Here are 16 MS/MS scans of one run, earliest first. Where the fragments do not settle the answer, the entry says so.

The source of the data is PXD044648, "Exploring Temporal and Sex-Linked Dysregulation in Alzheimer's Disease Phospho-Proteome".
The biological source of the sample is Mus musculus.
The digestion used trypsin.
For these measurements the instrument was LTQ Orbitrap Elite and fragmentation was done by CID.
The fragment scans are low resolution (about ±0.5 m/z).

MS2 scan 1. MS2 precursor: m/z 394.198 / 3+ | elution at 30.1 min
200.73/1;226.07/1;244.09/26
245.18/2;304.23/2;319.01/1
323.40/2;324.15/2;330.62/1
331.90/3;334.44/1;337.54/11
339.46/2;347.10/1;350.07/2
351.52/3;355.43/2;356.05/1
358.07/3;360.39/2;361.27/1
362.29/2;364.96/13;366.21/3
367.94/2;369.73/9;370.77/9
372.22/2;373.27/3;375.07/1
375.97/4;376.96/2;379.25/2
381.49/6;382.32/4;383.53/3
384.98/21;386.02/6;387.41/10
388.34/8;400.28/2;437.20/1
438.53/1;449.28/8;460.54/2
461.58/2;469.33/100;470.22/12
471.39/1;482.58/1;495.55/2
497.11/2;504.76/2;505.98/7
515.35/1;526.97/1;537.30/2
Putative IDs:
1) RSRSTT[Phospho]PAPK - very low
2) RS[Phospho]RSTTPAPK - very low
3) RSRS[Phospho]TTPAPK - very low
4) RSRST[Phospho]TPAPK - very low
Same sequence; the site is what is uncertain.
Observed mass: 1179.572 Da
Peak labels for the leading candidate: 469.33 [y8²⁺ or b8²⁺] | 244.09 [y2 or b2] | 384.98 [b7-H3PO4²⁺ or b6²⁺]

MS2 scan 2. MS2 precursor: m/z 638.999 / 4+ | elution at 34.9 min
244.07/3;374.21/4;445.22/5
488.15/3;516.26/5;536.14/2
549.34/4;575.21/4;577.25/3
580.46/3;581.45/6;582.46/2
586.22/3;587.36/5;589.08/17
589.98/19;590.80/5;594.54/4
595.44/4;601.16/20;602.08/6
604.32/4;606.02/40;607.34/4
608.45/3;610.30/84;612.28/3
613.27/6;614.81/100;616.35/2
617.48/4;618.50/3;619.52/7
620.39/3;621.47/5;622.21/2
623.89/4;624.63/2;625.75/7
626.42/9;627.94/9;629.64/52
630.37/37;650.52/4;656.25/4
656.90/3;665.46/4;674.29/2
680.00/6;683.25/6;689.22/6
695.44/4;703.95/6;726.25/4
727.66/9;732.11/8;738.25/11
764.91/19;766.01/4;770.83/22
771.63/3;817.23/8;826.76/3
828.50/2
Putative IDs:
1) NEEDEGHSNS[Phospho]S[Phospho]PRHTEAAAAQR - low
2) NEEDEGHS[Phospho]NSS[Phospho]PRHTEAAAAQR - low
3) NEEDEGHS[Phospho]NS[Phospho]SPRHTEAAAAQR - very low
4) NEEDEGHSNSS[Phospho]PRHT[Phospho]EAAAAQR - very low
Same sequence; the site is what is uncertain.
Organism: Mus musculus
Observed mass: 2551.967 Da
Peak labels for the leading candidate: 614.81 [precursor-H3PO4⁴⁺] | 770.83 [y20³⁺] | 589.08 [a5] | 738.25 [y20-H3PO4³⁺] | 727.66 [b19³⁺ or y19³⁺] | 516.26 [y5] | 587.36 [y6] | 445.22 [y4] | 374.21 [y3] | 244.07 [b2] | 488.15 [b4]

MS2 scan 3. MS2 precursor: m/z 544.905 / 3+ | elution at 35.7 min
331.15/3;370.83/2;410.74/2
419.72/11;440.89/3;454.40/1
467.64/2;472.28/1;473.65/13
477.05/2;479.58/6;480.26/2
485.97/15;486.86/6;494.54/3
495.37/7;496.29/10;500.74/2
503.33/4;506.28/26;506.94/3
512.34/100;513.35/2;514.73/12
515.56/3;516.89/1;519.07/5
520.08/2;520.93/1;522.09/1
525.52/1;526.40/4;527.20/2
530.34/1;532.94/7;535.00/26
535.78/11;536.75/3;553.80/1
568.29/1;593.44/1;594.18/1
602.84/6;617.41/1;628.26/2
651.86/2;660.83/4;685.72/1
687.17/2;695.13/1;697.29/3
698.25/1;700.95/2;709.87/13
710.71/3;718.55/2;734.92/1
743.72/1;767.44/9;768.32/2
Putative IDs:
1) VDGKLDS[Phospho]PSRS[Phospho]PSK - moderate
2) VDGKLDS[Phospho]PS[Phospho]RSPSK - very low
Same sequence; the site is what is uncertain.
Organism: Mus musculus
Observed mass: 1631.693 Da
Peak labels for the leading candidate: 512.34 [precursor-H3PO4³⁺] | 473.65 [y12³⁺] | 709.87 [y12²⁺] | 419.72 [y7²⁺] | 496.29 [b5-NH3 or b13³⁺] | 767.44 [y13²⁺] | 602.84 [b11-H3PO4²⁺] | 503.33 [y8²⁺] | 660.83 [y12-H3PO4²⁺] | 697.29 [b7-H3PO4] | 331.15 [y3] | 698.25 [b7-H3PO4 iso1]

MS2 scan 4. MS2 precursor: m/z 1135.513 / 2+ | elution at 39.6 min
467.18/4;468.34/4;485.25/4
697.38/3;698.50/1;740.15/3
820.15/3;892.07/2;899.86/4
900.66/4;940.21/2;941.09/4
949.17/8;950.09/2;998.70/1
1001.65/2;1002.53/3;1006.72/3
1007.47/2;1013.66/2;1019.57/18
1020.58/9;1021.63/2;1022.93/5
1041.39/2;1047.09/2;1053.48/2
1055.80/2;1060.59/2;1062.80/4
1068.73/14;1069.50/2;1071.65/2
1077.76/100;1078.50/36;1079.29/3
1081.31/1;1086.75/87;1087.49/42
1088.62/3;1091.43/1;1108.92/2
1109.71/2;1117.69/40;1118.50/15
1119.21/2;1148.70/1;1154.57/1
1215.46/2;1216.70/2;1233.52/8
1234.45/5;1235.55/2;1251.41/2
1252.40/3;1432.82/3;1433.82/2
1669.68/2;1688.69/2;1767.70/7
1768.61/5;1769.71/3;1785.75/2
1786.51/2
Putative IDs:
1) EEDC[Carbamidomethyl]HS[Phospho]PTSKPPKPDQPLK - high
2) EEDC[Carbamidomethyl]HSPTS[Phospho]KPPKPDQPLK - very low
Same sequence; the site is what is uncertain.
Chemical formula: C93H149N26O36PS
Organism: Mus musculus
Observed mass: 2269.011 Da
Peak labels for the leading candidate: 1086.75 [precursor-H3PO4²⁺] | 1019.57 [y9] | 1020.58 [y9 iso1] | 1233.52 [b10-H2O] | 1767.70 [b15-H2O] | 468.34 [y4-NH3] | 467.18 [y4-H2O] | 899.86 [y16-H3PO4²⁺] | 485.25 [y4] | 1432.82 [y13] | 697.38 [y6] | 1002.53 [y9-NH3] | 1006.72 [y17²⁺] | 740.15 [b6-H3PO4] | 1251.41 [b10] | 1433.82 [y13 iso1] | 1785.75 [b15] | 1001.65 [y9-H2O] | 698.50 [y6 iso1]

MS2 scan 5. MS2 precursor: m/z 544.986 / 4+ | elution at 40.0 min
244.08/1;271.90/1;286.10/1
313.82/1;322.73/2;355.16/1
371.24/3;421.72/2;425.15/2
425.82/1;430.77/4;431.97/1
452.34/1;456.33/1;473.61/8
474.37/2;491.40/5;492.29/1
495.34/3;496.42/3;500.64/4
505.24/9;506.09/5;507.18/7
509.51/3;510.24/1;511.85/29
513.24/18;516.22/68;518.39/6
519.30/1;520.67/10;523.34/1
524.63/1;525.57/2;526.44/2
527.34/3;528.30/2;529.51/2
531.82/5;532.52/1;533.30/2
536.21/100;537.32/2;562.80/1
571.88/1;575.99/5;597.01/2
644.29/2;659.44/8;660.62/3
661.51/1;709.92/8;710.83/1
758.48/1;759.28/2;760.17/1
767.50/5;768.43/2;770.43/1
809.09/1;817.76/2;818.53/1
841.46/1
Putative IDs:
1) REEQTDTSDGESVT[Phospho]HHIR - low
2) REEQTDTSDGES[Phospho]VTHHIR - very low
3) REEQTDTS[Phospho]DGESVTHHIR - very low
4) REEQTDT[Phospho]SDGESVTHHIR - very low
Same sequence; the site is what is uncertain.
Organism: Mus musculus
Observed mass: 2175.915 Da
Peak labels for the leading candidate: 511.85 [y13³⁺] | 513.24 [y14-H3PO4³⁺] | 520.67 [precursor-H3PO4⁴⁺] | 709.92 [y12²⁺] | 473.61 [y12³⁺] | 531.82 [b9²⁺] | 767.50 [y13²⁺] | 430.77 [b7²⁺] | 509.51 [y9-H3PO4²⁺] | 425.15 [y3]

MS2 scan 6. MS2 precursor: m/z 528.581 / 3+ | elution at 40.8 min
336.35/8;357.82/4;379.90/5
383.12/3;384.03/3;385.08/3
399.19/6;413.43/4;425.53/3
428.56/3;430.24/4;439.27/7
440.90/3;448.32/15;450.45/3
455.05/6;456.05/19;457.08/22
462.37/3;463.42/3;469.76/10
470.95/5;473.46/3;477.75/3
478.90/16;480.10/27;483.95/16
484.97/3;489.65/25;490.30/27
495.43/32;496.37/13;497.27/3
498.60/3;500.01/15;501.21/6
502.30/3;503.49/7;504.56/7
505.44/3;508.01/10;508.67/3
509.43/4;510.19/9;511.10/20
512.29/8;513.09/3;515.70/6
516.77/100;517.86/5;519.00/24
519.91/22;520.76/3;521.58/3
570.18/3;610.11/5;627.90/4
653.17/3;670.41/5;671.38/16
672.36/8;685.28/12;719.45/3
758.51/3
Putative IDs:
1) KS[Phospho]STGSPTSPINAEK - very low
2) KSS[Phospho]TGSPTSPINAEK - very low
3) KSSTGS[Phospho]PTSPINAEK - very low
4) KSST[Phospho]GSPTSPINAEK - very low
Same sequence; the site is what is uncertain.
Observed mass: 1582.721 Da
Peak labels for the leading candidate: 495.43 [precursor-H3PO4³⁺] | 457.08 [b9²⁺ or b10-H3PO4²⁺] | 671.38 [y6] | 478.90 [y9²⁺] | 448.32 [b9-H2O²⁺] | 336.35 [y6²⁺] | 672.36 [y6 iso1] | 670.41 [b14-H3PO4²⁺] | 383.12 [b3]

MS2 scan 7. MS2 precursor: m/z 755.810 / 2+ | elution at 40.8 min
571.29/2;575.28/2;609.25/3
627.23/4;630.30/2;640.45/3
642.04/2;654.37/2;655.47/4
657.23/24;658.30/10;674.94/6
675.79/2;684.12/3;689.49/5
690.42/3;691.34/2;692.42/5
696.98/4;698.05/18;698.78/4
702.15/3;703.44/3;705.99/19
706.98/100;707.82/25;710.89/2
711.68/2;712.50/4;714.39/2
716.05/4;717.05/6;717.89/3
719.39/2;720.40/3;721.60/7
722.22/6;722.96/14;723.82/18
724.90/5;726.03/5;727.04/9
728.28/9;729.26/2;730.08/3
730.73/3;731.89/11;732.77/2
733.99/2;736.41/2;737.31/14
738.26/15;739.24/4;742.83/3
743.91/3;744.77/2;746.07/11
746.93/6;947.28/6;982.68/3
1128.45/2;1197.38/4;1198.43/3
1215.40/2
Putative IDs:
1) S[Phospho]KSEM[Oxidation]NYIEGEK - moderate
2) SKS[Phospho]EM[Oxidation]NYIEGEK - very low
Same sequence; the site is what is uncertain.
Organism: Mus musculus
Observed mass: 1509.605 Da
Peak labels for the leading candidate: 706.98 [precursor-H3PO4²⁺] | 738.26 [y6] | 739.24 [y6 iso1] | 720.40 [y6-H2O] | 1128.45 [y9] | 575.28 [y5]

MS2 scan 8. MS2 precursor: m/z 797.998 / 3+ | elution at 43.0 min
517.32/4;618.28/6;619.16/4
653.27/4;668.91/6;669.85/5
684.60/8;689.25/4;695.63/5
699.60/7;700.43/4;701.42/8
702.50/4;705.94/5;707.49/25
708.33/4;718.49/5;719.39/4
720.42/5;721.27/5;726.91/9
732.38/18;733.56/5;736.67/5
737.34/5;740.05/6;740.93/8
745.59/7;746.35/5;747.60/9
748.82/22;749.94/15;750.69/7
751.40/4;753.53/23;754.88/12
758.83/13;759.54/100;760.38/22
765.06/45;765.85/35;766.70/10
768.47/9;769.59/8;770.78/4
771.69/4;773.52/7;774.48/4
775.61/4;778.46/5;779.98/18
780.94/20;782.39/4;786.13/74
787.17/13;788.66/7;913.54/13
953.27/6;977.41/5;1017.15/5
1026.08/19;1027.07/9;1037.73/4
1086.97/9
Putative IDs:
1) SSS[Phospho]PGAGGGHSTSTSTS[Phospho]PATTLQR - very low
2) S[Phospho]SSPGAGGGHSTSTSTS[Phospho]PATTLQR - very low
3) SS[Phospho]SPGAGGGHSTSTSTS[Phospho]PATTLQR - very low
Same sequence; the site is what is uncertain.
Observed mass: 2390.972 Da
Peak labels for the leading candidate: 759.54 [y14²⁺] | 786.13 [y7] | 765.06 [precursor-H3PO4³⁺] | 1026.08 [y21²⁺] | 787.17 [y7 iso1] | 913.54 [y18²⁺] | 754.88 [b17-H3PO4²⁺] | 768.47 [y7-H2O] | 618.28 [y5] | 517.32 [y4] | 689.25 [y6]

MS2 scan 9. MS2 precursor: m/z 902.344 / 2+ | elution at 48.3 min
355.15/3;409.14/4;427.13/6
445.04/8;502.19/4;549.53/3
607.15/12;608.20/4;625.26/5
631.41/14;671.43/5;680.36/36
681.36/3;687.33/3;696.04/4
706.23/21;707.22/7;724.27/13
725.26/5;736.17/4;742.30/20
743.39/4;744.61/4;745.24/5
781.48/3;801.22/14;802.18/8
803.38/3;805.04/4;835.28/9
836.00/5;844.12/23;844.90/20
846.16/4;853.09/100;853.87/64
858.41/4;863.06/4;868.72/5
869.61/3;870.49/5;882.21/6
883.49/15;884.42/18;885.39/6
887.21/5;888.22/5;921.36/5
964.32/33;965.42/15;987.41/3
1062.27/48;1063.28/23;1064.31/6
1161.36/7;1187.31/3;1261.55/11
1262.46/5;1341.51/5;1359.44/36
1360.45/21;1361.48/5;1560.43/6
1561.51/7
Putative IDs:
1) EGEEPTVYS[Phospho]DDEEPK - very high
Chemical formula: C72H107N16O36P
Organism: Mus musculus
Observed mass: 1802.673 Da
Peak labels: 853.09 [precursor-H3PO4²⁺] | 1062.27 [y8] | 680.36 [y11²⁺] | 1359.44 [y11] | 964.32 [y8-H3PO4] | 1360.45 [y11 iso1] | 742.30 [b7] | 965.42 [y8-H3PO4 iso1] | 631.41 [y11-H3PO4²⁺] | 801.22 [y7-H3PO4] | 724.27 [b7-H2O] | 1261.55 [y11-H3PO4] | 445.04 [b4] | 802.18 [y7-H3PO4 iso1] | 1561.51 [b13 iso1] | 1161.36 [y9] | 1560.43 [b13] | 427.13 [b4-H2O] | 882.21 [y7-NH3] | 1341.51 [y11-H2O] | 887.21 [b8-H2O] | 725.26 [b7-H2O iso1] | 625.26 [b6-H2O] | 743.39 [b7 iso1] | 502.19 [y4] | 355.15 [y3-H2O] | 1187.31 [b10]

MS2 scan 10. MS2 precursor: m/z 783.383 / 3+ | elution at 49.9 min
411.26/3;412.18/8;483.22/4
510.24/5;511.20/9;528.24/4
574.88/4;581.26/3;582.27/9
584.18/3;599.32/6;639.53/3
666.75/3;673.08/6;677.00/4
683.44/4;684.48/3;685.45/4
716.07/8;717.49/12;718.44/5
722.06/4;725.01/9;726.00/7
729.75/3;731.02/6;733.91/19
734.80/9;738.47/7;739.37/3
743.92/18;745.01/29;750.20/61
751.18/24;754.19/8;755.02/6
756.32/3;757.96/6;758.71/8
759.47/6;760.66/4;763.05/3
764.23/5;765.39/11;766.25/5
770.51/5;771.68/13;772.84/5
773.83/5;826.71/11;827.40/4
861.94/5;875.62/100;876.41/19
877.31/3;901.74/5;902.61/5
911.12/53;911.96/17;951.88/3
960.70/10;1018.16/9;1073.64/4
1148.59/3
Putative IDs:
1) QGQDVAPPPNPVPQRTS[Phospho]PTGPK - moderate
2) QGQDVAPPPNPVPQRT[Phospho]SPTGPK - very low
Same sequence; the site is what is uncertain.
Organism: Mus musculus
Observed mass: 2347.127 Da
Peak labels for the leading candidate: 875.62 [y16²⁺] | 911.12 [y17²⁺] | 826.71 [y16-H3PO4²⁺ or y15²⁺] | 765.39 [a8] | 960.70 [y18²⁺] | 511.20 [b5-NH3] | 582.27 [b6-NH3] | 1018.16 [y19²⁺] | 412.18 [b4-NH3] | 599.32 [b6] | 861.94 [y17-H3PO4²⁺] | 510.24 [b5-H2O] | 528.24 [b5] | 581.26 [b6-H2O] | 1148.59 [y10]

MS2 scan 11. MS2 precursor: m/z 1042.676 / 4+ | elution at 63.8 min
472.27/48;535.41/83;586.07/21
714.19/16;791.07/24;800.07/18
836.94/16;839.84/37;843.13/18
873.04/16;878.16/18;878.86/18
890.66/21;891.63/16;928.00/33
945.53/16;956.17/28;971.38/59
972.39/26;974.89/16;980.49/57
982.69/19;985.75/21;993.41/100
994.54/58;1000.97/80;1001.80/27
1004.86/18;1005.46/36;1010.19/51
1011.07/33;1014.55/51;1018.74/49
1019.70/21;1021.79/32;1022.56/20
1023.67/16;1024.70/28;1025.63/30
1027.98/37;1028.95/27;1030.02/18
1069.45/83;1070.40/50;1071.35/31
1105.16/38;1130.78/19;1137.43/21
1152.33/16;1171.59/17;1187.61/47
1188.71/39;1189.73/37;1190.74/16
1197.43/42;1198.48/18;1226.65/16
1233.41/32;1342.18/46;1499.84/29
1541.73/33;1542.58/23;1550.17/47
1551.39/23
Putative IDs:
1) ETEVS[Phospho]KGSAES[Phospho]PDEGITTTEGEGEC[Carbamidomethyl]EQTPEELEPVEK - very low
2) ETEVSKGS[Phospho]AES[Phospho]PDEGITTTEGEGEC[Carbamidomethyl]EQTPEELEPVEK - very low
3) ETEVSKGSAES[Phospho]PDEGITT[Phospho]TEGEGEC[Carbamidomethyl]EQTPEELEPVEK - very low
4) ET[Phospho]EVSKGSAES[Phospho]PDEGITTTEGEGEC[Carbamidomethyl]EQTPEELEPVEK - very low
Same sequence; the site is what is uncertain.
Observed mass: 4166.675 Da
Peak labels for the leading candidate: 1069.45 [y9] | 535.41 [y9²⁺] | 980.49 [y17²⁺] | 1070.40 [y9 iso1] | 472.27 [y4] | 1550.17 [b28²⁺] | 1105.16 [b20²⁺] | 839.84 [b16-H3PO4²⁺] | 1499.84 [b27²⁺] | 586.07 [y10²⁺] | 890.66 [b17-H3PO4²⁺] | 714.19 [y6 or y12²⁺] | 1226.65 [b23²⁺]

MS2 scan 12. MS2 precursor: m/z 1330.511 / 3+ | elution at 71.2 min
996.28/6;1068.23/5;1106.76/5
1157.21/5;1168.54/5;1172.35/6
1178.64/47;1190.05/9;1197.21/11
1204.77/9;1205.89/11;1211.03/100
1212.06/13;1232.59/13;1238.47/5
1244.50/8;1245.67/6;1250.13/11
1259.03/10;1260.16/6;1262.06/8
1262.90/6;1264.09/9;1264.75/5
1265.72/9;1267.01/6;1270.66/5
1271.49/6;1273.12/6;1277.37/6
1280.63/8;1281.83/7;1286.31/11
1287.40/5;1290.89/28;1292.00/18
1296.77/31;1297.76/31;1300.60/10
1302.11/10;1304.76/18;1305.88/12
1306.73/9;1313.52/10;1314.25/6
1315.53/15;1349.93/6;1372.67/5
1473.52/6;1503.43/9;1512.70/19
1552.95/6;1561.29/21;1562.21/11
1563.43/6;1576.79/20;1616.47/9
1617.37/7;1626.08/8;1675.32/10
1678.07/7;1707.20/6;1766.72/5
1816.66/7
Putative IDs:
1) EETPPSVEPEEEEDTEDAGLDDWEAM[Oxidation]AS[Phospho]DEEREK - low
2) EETPPSVEPEEEEDT[Phospho]EDAGLDDWEAM[Oxidation]ASDEEREK - very low
Same sequence; the site is what is uncertain.
Observed mass: 3988.511 Da
Peak labels for the leading candidate: 1211.03 [y31³⁺] | 1178.64 [y30³⁺] | 1561.29 [y26²⁺] | 1576.79 [y12 or y27-H3PO4²⁺] | 1512.70 [y25²⁺] | 1197.21 [y20²⁺] | 1675.32 [y28²⁺] | 1300.60 [b23²⁺] | 1626.08 [y27²⁺ or y28-H3PO4²⁺] | 1244.50 [y10-NH3 or y32³⁺] | 1172.35 [y9-H2O] | 1766.72 [y31-H3PO4²⁺]

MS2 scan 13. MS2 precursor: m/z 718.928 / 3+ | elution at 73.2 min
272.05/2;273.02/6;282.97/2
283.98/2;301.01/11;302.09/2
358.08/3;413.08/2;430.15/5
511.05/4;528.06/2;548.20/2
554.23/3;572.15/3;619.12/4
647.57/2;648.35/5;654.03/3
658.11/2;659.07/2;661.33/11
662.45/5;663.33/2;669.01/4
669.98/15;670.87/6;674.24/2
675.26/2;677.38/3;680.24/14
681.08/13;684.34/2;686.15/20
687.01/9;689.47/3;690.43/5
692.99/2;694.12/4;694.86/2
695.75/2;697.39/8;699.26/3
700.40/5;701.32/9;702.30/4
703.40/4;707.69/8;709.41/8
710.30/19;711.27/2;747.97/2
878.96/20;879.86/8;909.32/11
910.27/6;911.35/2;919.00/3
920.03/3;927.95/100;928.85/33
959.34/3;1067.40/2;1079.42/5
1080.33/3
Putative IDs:
1) NWPS[Phospho]DEMPDFPKSDDS[Phospho]K - low
2) NWPS[Phospho]DEMPDFPKS[Phospho]DDSK - very low
3) NWPSDEMPDFPKS[Phospho]DDS[Phospho]K - very low
Same sequence; the site is what is uncertain.
Organism: Mus musculus
Observed mass: 2153.762 Da
Peak labels for the leading candidate: 927.95 [y15²⁺] | 878.96 [y15-H3PO4²⁺] | 680.24 [b5] | 661.33 [y6-H3PO4] | 301.01 [b2] | 662.45 [y6-H3PO4 iso1] | 689.47 [y12-H3PO4²⁺]

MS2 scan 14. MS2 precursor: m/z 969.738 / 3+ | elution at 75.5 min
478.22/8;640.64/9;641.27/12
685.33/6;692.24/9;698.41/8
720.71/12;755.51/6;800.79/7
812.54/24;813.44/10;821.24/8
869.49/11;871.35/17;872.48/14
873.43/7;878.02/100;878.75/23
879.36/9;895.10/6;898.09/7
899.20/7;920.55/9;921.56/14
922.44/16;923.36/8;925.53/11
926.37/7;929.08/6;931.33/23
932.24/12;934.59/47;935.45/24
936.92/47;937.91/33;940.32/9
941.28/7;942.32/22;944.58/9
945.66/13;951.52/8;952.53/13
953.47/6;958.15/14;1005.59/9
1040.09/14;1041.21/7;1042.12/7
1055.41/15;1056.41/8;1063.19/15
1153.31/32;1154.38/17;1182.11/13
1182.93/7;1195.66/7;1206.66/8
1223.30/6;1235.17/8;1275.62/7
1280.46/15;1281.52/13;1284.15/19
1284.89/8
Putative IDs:
1) GAES[Phospho]AESADAAIMNNDPNFTETIDESK - low
2) GAESAES[Phospho]ADAAIMNNDPNFTETIDESK - low
Same sequence; the site is what is uncertain.
Organism: Mus musculus
Observed mass: 2906.192 Da
Peak labels for the leading candidate: 878.02 [y15²⁺] | 936.92 [precursor-H3PO4³⁺] | 934.59 [y16²⁺] | 1153.31 [b12] | 812.54 [y14²⁺] | 942.32 [b11-H3PO4] | 1154.38 [b12 iso1] | 871.35 [b10-H3PO4 or b18-H3PO4²⁺] | 922.44 [y8] | 1055.41 [b12-H3PO4] | 1063.19 [y19²⁺] | 1280.46 [y11] | 1040.09 [b11] | 1281.52 [y11 iso1] | 925.53 [y16-H2O²⁺] | 692.24 [y6] | 640.64 [y11²⁺] | 1005.59 [y18²⁺] | 944.58 [b19-H3PO4²⁺] | 923.36 [y8 iso1] | 698.41 [y12²⁺] | 821.24 [y7] | 1056.41 [b12-H3PO4 iso1] | 1041.21 [b11 iso1] | 898.09 [b9] | 685.33 [b8-H3PO4] | 755.51 [y13²⁺]

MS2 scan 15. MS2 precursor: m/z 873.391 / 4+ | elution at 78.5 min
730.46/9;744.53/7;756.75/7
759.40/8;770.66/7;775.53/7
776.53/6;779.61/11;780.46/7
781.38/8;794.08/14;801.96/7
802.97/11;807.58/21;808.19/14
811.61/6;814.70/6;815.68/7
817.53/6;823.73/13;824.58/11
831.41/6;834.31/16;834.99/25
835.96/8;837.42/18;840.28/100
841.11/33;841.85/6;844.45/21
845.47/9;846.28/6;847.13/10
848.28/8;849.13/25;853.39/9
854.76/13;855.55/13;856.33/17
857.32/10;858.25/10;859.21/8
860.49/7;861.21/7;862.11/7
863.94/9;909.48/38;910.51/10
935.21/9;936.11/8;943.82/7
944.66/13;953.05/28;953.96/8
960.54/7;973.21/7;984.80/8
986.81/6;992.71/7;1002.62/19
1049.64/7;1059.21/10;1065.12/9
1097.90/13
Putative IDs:
1) TVTDVSTIDGNAAELVSGRPLS[Phospho]DTTEPSS[Phospho]PEGK - very low
2) TVTDVSTIDGNAAELVSGRPLSDTTEPS[Phospho]S[Phospho]PEGK - very low
3) TVTDVSTIDGNAAELVSGRPLSDTT[Phospho]EPSS[Phospho]PEGK - very low
4) TVTDVSTIDGNAAELVSGRPLSDT[Phospho]TEPSS[Phospho]PEGK - very low
Same sequence; the site is what is uncertain.
Observed mass: 3489.535 Da
Peak labels for the leading candidate: 909.48 [y16²⁺] | 953.05 [y17²⁺] | 849.13 [precursor-H3PO4⁴⁺] | 1002.62 [y18²⁺] | 837.42 [b17²⁺] | 794.08 [b16²⁺] | 1059.21 [y19²⁺] | 781.38 [y7] | 817.53 [b8]

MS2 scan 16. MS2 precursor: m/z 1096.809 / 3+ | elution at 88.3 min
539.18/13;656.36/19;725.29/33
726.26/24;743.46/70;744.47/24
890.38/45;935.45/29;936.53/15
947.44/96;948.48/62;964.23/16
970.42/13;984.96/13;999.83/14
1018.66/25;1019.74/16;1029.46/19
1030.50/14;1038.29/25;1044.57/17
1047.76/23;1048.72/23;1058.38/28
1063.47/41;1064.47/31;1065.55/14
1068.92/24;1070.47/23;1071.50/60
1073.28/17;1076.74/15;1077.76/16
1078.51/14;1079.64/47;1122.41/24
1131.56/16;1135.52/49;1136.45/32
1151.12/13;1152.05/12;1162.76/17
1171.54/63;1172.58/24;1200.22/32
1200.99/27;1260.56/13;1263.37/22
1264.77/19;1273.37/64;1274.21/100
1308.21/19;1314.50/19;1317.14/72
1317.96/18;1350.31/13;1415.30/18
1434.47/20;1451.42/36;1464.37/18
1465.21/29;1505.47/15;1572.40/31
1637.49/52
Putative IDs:
1) SAPPAGDEPLAETES[Phospho]ES[Phospho]EAELAGFSPVVDVK - very low
2) SAPPAGDEPLAET[Phospho]ESES[Phospho]EAELAGFSPVVDVK - very low
3) SAPPAGDEPLAET[Phospho]ES[Phospho]ESEAELAGFSPVVDVK - very low
Same sequence; the site is what is uncertain.
Observed mass: 3287.405 Da
Peak labels for the leading candidate: 947.44 [y9] | 1317.14 [b25²⁺] | 743.46 [y7] | 1273.37 [b24²⁺] | 1171.54 [b22²⁺] | 948.48 [y9 iso1] | 1135.52 [b12] | 1079.64 [b20²⁺] | 890.38 [y8] | 725.29 [b8] | 1136.45 [b12 iso1] | 1200.22 [b23²⁺] | 935.45 [b10] | 1122.41 [b22-H3PO4²⁺] | 744.47 [y7 iso1] | 1070.47 [b20-H2O²⁺] | 1308.21 [b25-H2O²⁺] | 656.36 [y6] | 1415.30 [b27²⁺] | 1131.56 [y11] | 1077.76 [y19²⁺] | 936.53 [b10 iso1] | 1260.56 [y12] | 970.42 [b18-H2O²⁺] | 1151.12 [b23-H3PO4²⁺]